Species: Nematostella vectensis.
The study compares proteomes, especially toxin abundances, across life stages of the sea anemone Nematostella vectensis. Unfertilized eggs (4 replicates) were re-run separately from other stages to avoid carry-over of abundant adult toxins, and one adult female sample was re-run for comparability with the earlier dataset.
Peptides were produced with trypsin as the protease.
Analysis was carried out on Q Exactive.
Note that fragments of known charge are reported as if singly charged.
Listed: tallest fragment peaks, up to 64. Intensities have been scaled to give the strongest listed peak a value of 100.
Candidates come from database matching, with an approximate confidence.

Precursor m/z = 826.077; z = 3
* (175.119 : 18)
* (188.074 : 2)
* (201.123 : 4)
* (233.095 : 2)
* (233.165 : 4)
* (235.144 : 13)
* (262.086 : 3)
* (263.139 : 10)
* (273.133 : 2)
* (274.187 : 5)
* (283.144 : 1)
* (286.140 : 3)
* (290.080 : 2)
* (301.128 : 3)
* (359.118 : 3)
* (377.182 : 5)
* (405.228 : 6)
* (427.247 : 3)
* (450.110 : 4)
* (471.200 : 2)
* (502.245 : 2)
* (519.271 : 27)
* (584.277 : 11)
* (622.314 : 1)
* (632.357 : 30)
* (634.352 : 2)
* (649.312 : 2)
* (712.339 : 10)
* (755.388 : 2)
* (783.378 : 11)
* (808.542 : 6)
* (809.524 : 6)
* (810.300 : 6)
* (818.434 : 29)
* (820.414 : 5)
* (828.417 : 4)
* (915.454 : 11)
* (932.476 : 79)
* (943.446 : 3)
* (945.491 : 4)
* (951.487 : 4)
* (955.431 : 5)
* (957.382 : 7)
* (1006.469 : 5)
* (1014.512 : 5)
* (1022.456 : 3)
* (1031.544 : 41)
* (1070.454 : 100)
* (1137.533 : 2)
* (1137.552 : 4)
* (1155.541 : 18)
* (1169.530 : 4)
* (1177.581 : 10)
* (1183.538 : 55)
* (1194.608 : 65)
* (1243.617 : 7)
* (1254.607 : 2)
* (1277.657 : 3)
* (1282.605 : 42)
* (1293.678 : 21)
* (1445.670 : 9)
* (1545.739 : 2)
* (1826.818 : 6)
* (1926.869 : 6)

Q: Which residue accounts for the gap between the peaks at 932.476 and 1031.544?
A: Taking the difference yields 99.068, in agreement with valine (V), residue mass 99.068.

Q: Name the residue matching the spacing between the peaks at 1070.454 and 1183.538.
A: Difference 113.084, in line with leucine or isoleucine (L/I) (residue mass 113.084).

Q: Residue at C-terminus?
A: The residue is arginine (R).

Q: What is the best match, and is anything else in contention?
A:
1. IFGHEGAAGDDIVYVNWLNMVR - 99%

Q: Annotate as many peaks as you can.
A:
* 175.119 = y1
* 274.187 = y2
* 405.228 = y3
* 519.271 = y4
* 632.357 = y5
* 818.434 = y6
* 932.476 = y7
* 1031.544 = y8
* 1194.608 = y9
* 1293.678 = y10
* 584.277 = b5
* 712.339 = b7
* 783.378 = b8
* 955.431 = b10
* 1070.454 = b11
* 1183.538 = b12
* 1282.605 = b13
* 1445.670 = b14
* 502.245 = y4-NH3
* 915.454 = y7-NH3
* 1014.512 = y8-NH3
* 1177.581 = y9-NH3
* 233.165 = a2
* 755.388 = a8
* 1155.541 = a12
* 1254.607 = a13
* 235.144 = internal VY-CO
* 263.139 = internal VY
* 273.133 = internal NW-CO
* 301.128 = internal NW
* 359.118 = internal AGDD
* 377.182 = internal YVN
* 471.200 = internal FGHE

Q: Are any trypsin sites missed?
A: None.